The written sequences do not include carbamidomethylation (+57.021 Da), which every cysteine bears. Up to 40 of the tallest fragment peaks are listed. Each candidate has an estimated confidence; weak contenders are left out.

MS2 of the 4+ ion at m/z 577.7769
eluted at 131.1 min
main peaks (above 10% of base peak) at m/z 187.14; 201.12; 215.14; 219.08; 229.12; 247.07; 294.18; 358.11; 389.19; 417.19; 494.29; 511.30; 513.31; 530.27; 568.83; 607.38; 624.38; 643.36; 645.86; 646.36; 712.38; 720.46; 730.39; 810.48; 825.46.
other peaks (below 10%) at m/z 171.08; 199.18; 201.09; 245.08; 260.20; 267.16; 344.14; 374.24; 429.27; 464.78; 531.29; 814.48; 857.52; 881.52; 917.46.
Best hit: VEDMAELTCLNEASVLHNLK with a sodium ion in place of a proton (+21.982 Da) (unlocalised) (0.40)
Measured neutral mass: 2307.078 Da
Annotation: 201.12: a2, 229.12: b2, 260.20: y2, 344.14: b3, 374.24: y3, 511.30: y4, 624.38: y5, 810.48: y7, 881.52: y8, 917.46: y16(2+)

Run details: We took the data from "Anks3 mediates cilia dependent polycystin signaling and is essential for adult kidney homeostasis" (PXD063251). Taxon: Mus musculus. The study asks how Anks3 mediates cilia-dependent polycystin signaling in the kidney. Anks3 was immunoprecipitated from primary kidney cell cultures of an inducible Pkd1 conditional mouse line, with (Pkd1 knockout) or without (wild type) in vitro doxycycline induction, three mice each. The Anks3 interactors and phosphorylation changes were compared by label-free proteomics. The sample: strain: Pkd1 flox/flox; Pax8rtTA; TetOCre; material: primary kidney cell culture; extract: anti-Anks3 immunoprecipitate, 75 kDa gel band. Proteins were proteolysed with trypsin. Measured on Q Exactive Plus.